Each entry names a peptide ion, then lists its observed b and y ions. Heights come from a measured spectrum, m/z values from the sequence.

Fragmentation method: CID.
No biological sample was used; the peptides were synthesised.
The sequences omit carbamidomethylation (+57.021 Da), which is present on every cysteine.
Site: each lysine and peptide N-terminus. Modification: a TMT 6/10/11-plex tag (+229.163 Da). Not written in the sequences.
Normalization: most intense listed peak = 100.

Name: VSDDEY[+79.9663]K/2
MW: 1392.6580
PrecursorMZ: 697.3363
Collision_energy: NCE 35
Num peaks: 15
329.2386 36 b1
376.2757 34 y1
416.2707 13 b2
432.1911 3 y4++
489.7046 4 y5++
531.2976 100 b3
533.2206 3 y6++
619.3054 67 y2
646.3245 95 b4
748.3480 17 y3
775.3671 17 b5
863.3749 96 y4
978.4019 18 y5
1018.3968 20 b6
1065.4340 54 y6

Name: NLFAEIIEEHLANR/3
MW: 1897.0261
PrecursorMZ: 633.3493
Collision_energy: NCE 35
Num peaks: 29
289.1619 9 y2
305.6746 20 y5++
344.2131 4 b1
360.1990 46 y3
370.1959 9 y6++
434.7172 15 y7++
457.2972 12 b2
473.2831 59 y4
491.2592 39 y8++
547.8013 22 y9++
604.3656 30 b3
610.3420 65 y5
612.3226 23 y10++
675.4027 19 b4
713.3824 59 b10++
721.3754 6 y12++
739.3846 46 y6
769.9244 20 b11++
777.9174 3 y13++
804.4453 100 b5
805.4430 77 b12++
862.4645 23 b13++
868.4272 67 y7
917.5294 71 b6
981.5112 32 y8
1030.6134 15 b7
1094.5953 5 y9
1159.6560 10 b8
1288.6986 12 b9

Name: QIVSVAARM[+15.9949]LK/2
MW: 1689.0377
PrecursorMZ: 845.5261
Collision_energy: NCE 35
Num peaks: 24
358.2288 95 b1
376.2757 74 y1
471.3128 100 b2
489.3598 26 y2
527.8322 11 b8++
570.3813 95 b3
601.3499 26 b9++
610.3734 5 y9++
636.3952 16 y3
657.4133 68 b4
666.9153 16 y10++
756.4817 74 b5
792.4963 84 y4
827.5188 95 b6
863.5334 26 y5
898.5559 21 b7
934.5706 47 y6
1033.6389 26 y7
1054.6571 37 b8
1120.6710 74 y8
1201.6925 16 b9
1219.7394 79 y9
1314.7765 47 b10
1332.8235 37 y10

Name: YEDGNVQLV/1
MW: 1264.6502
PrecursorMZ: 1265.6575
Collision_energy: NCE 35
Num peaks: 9
393.2336 3 b1
522.2761 12 b2
637.3031 65 b3
694.3245 5 b4
808.3675 49 b5
873.4312 1 y8
907.4359 63 b6
1035.4945 100 b7
1148.5785 99 b8

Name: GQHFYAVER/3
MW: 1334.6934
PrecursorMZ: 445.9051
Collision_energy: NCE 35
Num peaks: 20
175.1190 6 y1
276.6582 53 b3++
287.1917 4 b1
304.1616 4 y2
319.1689 1 y5++
350.1924 54 b4++
392.7030 8 y6++
403.2299 13 y3
415.2502 32 b2
431.7241 23 b5++
461.2325 3 y7++
467.2426 22 b6++
474.2671 63 y4
516.7769 4 b7++
525.2618 1 y8++
552.3091 82 b3
581.2982 11 b8++
637.3304 100 y5
699.3776 3 b4
784.3988 24 y6

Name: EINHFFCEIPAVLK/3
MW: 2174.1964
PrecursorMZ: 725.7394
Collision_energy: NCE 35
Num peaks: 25
362.2030 2 b4++
376.2757 6 y1
378.7627 6 y5++
435.3047 3 y6++
489.3598 12 y2
509.2714 3 b6++
586.3398 2 b3
588.4282 6 y3
589.2867 8 b7++
653.8080 66 b8++
659.4653 4 y4
710.3500 100 b9++
756.5181 83 y5
758.8765 6 b10++
794.3950 8 b11++
795.4392 1 y11++
843.9292 10 b12++
869.6022 3 y6
870.4671 4 b5
900.4713 5 b13++
998.6448 2 y7
1017.5355 2 b6
1158.6754 1 y8
1305.7438 1 y9
1419.6929 4 b9

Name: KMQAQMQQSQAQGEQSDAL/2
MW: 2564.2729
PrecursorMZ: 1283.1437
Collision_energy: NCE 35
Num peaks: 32
587.4281 8 b1
718.4686 5 b2
719.3206 3 y7
760.4099 3 b9++
824.4392 14 b10++
846.5272 12 b3
847.3792 6 y8
859.9578 14 b11++
917.5643 8 b4
918.4163 5 y9
952.4977 9 b13++
1017.0190 34 b14++
1045.6228 14 b5
1046.4749 5 y10
1081.0483 31 b15++
1124.5643 11 b16++
1133.5070 6 y11
1176.6633 18 b6
1182.0779 100 b17++
1217.5964 34 b18++
1261.5656 1 y12
1304.7219 17 b7
1389.6240 3 y13
1432.7805 24 b8
1519.8125 9 b9
1520.6646 8 y14
1647.8711 18 b10
1648.7231 10 y15
1718.9082 14 b11
1719.7603 9 y16
1846.9668 10 b12
1847.8188 7 y17

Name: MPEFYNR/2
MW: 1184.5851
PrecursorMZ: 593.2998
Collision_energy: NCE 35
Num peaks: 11
175.1190 3 y1
361.2107 38 b1
452.2252 2 y3
458.2635 2 b2
587.3060 14 b3
599.2936 24 y4
728.3362 2 y5
734.3745 22 b4
825.3890 100 y6
897.4378 14 b5
1011.4807 14 b6

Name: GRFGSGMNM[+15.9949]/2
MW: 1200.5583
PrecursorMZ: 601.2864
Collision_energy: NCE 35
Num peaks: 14
280.0962 4 y2
367.7110 1 b5++
396.2217 2 b6++
443.2928 4 b2
461.7419 5 b7++
468.1581 2 y4
518.7634 100 b8++
555.1901 3 y5
590.3612 2 b3
647.3827 1 b4
759.2800 3 y7
791.4362 1 b6
922.4766 5 b7
1036.5195 7 b8

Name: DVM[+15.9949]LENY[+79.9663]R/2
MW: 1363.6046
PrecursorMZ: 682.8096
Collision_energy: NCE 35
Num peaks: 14
345.1971 44 b1
418.1486 20 y2
444.2656 26 b2
510.7146 1 y7++
532.1915 31 y3
591.3010 19 b3
661.2341 100 y4
704.3850 11 b4
774.3182 13 y5
833.4276 25 b5
921.3536 10 y6
947.4705 5 b6
1020.4220 24 y7
1190.5002 6 b7